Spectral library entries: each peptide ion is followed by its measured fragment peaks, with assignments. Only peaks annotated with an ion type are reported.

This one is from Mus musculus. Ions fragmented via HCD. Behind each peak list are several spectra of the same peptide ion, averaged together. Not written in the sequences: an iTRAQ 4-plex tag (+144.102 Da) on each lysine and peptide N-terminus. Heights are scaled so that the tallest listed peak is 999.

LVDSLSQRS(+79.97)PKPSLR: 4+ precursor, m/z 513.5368
175.12 : 21 y1
421.27 : 999 y6^2
472.29 : 192 b3
489.04 : 650 prec-H3PO4^4
489.29 : 572 prec-H3PO4^4 M+1
509.03 : 56 prec-H2O^4
509.28 : 95 prec-NH3^4
522.30 : 13 b8^2
527.29 : 370 b11^3
556.81 : 717 b9-H3PO4^2
559.32 : 19 b4
598.65 : 12 y14^3
605.80 : 136 b9^2
626.33 : 12 b14^3
690.36 : 21 y10^2
Confidence: 85%
Next best: LVDSLSQRSPKPS(+79.97)LR (confidence 10%)

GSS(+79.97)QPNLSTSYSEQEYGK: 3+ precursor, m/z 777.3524
101.07 : 54 Q immonium
102.06 : 46 E immonium
136.08 : 624 Y immonium
145.11 : 171 intact tag
171.08 : 123 internal-ST-H2O
189.09 : 89 internal-ST
212.10 : 254 internal-PN
217.08 : 106 internal-SE
223.11 : 124 internal-SY-CO
240.10 : 193 internal-EQ-H2O
251.10 : 81 internal-SY
258.11 : 155 internal-EQ
289.16 : 55 b2
291.22 : 350 y1
345.14 : 61 internal-SEQ
348.24 : 861 y2
358.18 : 123 b3-H3PO4
375.70 : 69 y5-H2O^2
421.17 : 44 internal-QEY
486.24 : 999 b4-H3PO4
511.30 : 845 y3
584.22 : 56 b4
622.33 : 136 y4-H2O
640.34 : 337 y4
697.34 : 216 b6-H3PO4
750.39 : 66 y5-H2O
751.38 : 253 y5-NH3
768.40 : 177 y5
795.32 : 277 b6
810.42 : 171 b7-H3PO4
879.44 : 169 y6-H2O
880.43 : 93 y6-H2O M+1
897.45 : 171 y6
908.40 : 152 b7
967.46 : 52 y7-NH3
977.42 : 77 b8-H2O
984.48 : 298 y7
1234.57 : 63 y9
Confidence: 95%

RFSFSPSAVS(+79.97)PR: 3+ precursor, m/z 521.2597
120.08 : 196 F immonium
157.10 : 137 internal-SP-CO
167.08 : 75 internal-SP-H2O
175.12 : 199 y1
185.09 : 132 internal-SP
254.16 : 71 y2-H2O
255.14 : 51 y2-NH3
268.16 : 68 b3^2
272.17 : 999 y2
332.69 : 42 b4-H2O^2
341.19 : 78 y3-H3PO4
341.69 : 177 b4^2
348.19 : 356 y7-H3PO4^2
376.20 : 307 b5-H2O^2
385.21 : 590 b5^2
397.18 : 98 y7^2
424.73 : 41 b6-H2O^2
433.74 : 100 b6^2
440.26 : 320 y4-H3PO4
468.25 : 205 b7-H2O^2
477.25 : 220 b7^2
488.60 : 271 prec-H3PO4^3
503.77 : 70 b8-H2O^2
511.30 : 491 y5-H3PO4
518.28 : 45 b3-NH3
535.31 : 96 b3
596.81 : 88 b10-H3PO4^2
598.33 : 928 y6-H3PO4
609.27 : 62 y5
654.38 : 203 a4
665.35 : 51 b4-NH3
682.38 : 230 b4
695.38 : 696 y7-H3PO4
696.37 : 207 y7-H3PO4 M+1
741.41 : 276 a5
751.40 : 420 b5-H2O
769.41 : 513 b5
782.41 : 60 y8-H3PO4
793.35 : 68 y7
935.49 : 46 b7-H2O
953.49 : 69 b7
996.53 : 50 a8
1024.54 : 70 b8
Confidence: 99%

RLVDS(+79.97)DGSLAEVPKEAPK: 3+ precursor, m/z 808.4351
102.06 : 38 E immonium
145.11 : 127 intact tag
291.22 : 134 y1
388.27 : 385 y2
459.30 : 142 y3
478.74 : 48 b8-H3PO4^2
479.30 : 952 y6^2
499.30 : 49 internal-PKE
513.36 : 41 b3
518.73 : 70 b8-H2O^2
528.84 : 267 y7^2
535.29 : 86 b9-H3PO4^2
570.34 : 137 y4-H2O
570.81 : 122 b10-H3PO4^2
571.32 : 74 y4-NH3
575.27 : 41 b9-H2O^2
588.35 : 74 y4
619.80 : 38 b10^2
628.39 : 248 b4
628.88 : 45 y9^2
635.33 : 237 b11-H3PO4^2
684.32 : 82 b11^2
684.86 : 66 b12-H3PO4^2
697.41 : 58 b5-H3PO4
757.44 : 88 y12^2
775.78 : 999 prec-H3PO4^3
812.44 : 136 b6-H3PO4
849.47 : 73 y14-H3PO4^2
849.96 : 40 y14-H3PO4^2 M+1
860.55 : 58 y5
934.01 : 64 b15-H3PO4^2
934.52 : 84 b15-H3PO4^2 M+1
956.48 : 42 b8-H3PO4
957.60 : 611 y6
969.53 : 56 b16-H3PO4^2
1056.66 : 46 y7
1069.58 : 35 b9-H3PO4
1140.61 : 43 b10-H3PO4
1269.66 : 154 b11-H3PO4
1367.65 : 38 b11
1368.72 : 116 b12-H3PO4
Confidence: 90%
Next best: RLVDSDGS(+79.97)LAEVPKEAPK (confidence 10%)

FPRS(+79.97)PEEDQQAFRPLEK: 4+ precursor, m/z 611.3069
292.18 : 32 b1
307.68 : 298 b4-H3PO4^2
356.67 : 476 b4^2
502.80 : 29 y7^2
566.83 : 33 y8^2
577.63 : 51 y13^3
577.97 : 75 y13^3 M+1
586.81 : 783 prec-H3PO4^4
587.06 : 999 prec-H3PO4^4 M+1
591.76 : 67 b8^2
606.80 : 179 prec-H2O^4
607.05 : 209 prec-NH3^4
614.35 : 35 b4-H3PO4
630.39 : 58 y4
630.86 : 122 y9^2
688.37 : 66 y10^2
688.89 : 47 y10^2 M+1
717.68 : 182 y16^3
752.90 : 107 y11^2
865.94 : 501 y13^2
Confidence: 99%